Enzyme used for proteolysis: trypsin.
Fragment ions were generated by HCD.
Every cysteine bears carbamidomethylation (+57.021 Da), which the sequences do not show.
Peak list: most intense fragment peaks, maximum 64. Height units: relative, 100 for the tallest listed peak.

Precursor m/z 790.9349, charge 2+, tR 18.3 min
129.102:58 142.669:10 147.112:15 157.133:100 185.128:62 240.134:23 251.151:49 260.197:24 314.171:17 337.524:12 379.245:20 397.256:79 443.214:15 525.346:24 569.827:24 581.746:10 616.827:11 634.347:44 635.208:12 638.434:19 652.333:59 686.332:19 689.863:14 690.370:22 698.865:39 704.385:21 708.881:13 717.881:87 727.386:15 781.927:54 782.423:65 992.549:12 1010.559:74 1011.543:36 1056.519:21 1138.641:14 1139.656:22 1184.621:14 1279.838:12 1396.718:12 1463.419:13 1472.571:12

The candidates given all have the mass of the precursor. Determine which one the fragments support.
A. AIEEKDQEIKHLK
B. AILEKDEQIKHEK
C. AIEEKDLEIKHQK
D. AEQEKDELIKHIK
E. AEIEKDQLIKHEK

A, peptide AIEEKDQEIKHLK. Looking at matched b and y ions, we get 18 for A, 5 for B, 12 for C, 8 for D and 9 for E.

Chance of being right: 0.99
What each peak is: 147.11 y1 | 260.20 y2 | 397.26 y3 | 525.35 y4 | 638.43 y5 | 1010.56 y8 | 1138.64 y9 | 569.83 y9 2+ | 634.35 y10 2+ | 1396.72 y11 | 698.87 y11 2+ | 185.13 b2 | 314.17 b3 | 443.21 b4 | 686.33 b6 | 1056.52 b9 | 1184.62 b10 | 717.88 b12 2+ | 129.10 y1-H2O | 379.25 y3-H2O | 992.55 y8-H2O | 689.86 y11-H2O 2+ | 690.37 y11-NH3 2+ | 652.33 b11-H2O 2+ | 708.88 b12-H2O 2+ | 157.13 a2 | 781.93 p-H2O 2+ | 782.42 p-NH3 2+ | 251.15 int HL